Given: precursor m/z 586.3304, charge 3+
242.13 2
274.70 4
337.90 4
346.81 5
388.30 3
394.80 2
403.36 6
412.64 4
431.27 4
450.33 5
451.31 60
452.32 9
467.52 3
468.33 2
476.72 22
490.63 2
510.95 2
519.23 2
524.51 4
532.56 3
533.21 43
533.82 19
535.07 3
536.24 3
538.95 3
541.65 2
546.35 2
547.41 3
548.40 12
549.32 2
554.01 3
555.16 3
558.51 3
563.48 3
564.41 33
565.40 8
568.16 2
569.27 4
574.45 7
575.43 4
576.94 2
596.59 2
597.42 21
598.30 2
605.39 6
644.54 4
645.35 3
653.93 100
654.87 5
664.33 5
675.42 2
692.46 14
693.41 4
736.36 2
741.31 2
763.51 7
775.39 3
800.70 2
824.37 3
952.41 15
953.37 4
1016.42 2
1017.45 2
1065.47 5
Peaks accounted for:
* 403.36 = y4 2+
* 412.64 = b4 2+
* 451.31 = y1
* 452.32 = y1 iso1
* 476.72 = b5 2+
* 533.21 = b6 2+
* 546.35 = y2-H2O
* 564.41 = y2
* 565.40 = y2 iso1
* 597.42 = b7 2+
* 653.93 = b8 2+
* 664.33 = b3
* 692.46 = y3
* 693.41 = y3 iso1
* 824.37 = b4
* 952.41 = b5
* 953.37 = b5 iso1
* 1065.47 = b6
Sequence: (+304.21)-TEEC(+57.02)QLQLK(+304.21)
Probability: 0.99
Modified residues: a TMTpro tag on the N-terminus, carbamidomethylation on C4 and a TMTpro tag on K9
Theoretical neutral mass: 1755.9686 Da
Precursor error: +0.4 ppm
Bonds covered: 6 of 8
Protein match: Protein phosphatase 1 regulatory subunit 21 (PPP1R21, Q6ZMI0)
Species: Homo sapiens
Precursor neutral mass: 1755.969 Da

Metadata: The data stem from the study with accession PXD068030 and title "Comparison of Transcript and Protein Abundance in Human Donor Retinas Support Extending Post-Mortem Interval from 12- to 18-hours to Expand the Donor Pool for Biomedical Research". The biological source of the sample is Homo sapiens. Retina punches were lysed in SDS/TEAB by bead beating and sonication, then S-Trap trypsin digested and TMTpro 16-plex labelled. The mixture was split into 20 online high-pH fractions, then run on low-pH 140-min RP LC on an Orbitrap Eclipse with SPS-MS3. Conditions of this sample: material: retina (macular punch inferior to fovea); mixed in multiplex: post-mortem interval 12 h and 18 h, 7 donors; fraction: high pH fraction 22% acetonitrile. The peptides result from digestion with trypsin. The instrument was Orbitrap Eclipse, and the fragmentation method was CID. Fragments were measured at unit resolution, so match them within 0.5 m/z.